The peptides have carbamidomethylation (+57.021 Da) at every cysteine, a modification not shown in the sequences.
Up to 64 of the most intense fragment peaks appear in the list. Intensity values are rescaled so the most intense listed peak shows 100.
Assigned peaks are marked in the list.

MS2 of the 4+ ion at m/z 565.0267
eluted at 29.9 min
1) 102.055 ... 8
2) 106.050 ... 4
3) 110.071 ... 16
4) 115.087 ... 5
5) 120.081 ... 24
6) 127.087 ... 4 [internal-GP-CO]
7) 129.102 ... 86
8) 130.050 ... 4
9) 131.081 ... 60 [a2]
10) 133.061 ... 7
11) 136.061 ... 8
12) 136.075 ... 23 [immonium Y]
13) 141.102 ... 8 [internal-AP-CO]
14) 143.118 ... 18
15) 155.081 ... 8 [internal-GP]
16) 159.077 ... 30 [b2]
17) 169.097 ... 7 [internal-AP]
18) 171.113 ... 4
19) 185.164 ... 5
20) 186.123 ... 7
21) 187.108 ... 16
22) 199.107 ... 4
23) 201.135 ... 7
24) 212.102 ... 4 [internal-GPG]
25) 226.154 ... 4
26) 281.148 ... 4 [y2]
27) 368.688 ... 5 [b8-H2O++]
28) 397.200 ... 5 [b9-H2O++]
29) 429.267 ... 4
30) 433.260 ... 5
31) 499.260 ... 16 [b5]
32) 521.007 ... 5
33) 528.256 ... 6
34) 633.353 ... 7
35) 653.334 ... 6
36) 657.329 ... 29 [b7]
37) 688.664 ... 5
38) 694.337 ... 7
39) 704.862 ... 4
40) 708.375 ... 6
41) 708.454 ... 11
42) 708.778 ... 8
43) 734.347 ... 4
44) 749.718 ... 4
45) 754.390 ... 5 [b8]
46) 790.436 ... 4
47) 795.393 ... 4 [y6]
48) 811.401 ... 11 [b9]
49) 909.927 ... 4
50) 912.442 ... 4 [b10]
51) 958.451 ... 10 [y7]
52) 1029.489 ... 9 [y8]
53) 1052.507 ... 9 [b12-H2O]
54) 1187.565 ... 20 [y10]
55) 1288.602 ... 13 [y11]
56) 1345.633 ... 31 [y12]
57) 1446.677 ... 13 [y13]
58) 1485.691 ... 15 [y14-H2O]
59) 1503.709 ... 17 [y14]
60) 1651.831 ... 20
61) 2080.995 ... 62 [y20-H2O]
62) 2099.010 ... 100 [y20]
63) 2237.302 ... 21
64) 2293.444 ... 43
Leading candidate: SAPRSTGPGTGTGTAYDRKDYV - confident, 99%
Mods: none
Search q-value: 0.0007
Species: Mus musculus
Stretches of unproven order: S1-A2, P3-S5, T6-G7, G13-T14, D17-D20, Y21-V22

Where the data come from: Taxon: Mus musculus. Experimental condition: extract: 80% acetonitrile supernatant, HLB solid phase extraction, reduced and alkylated peptides. These are peptides measured without any protease digest. For these measurements the instrument was Q Exactive.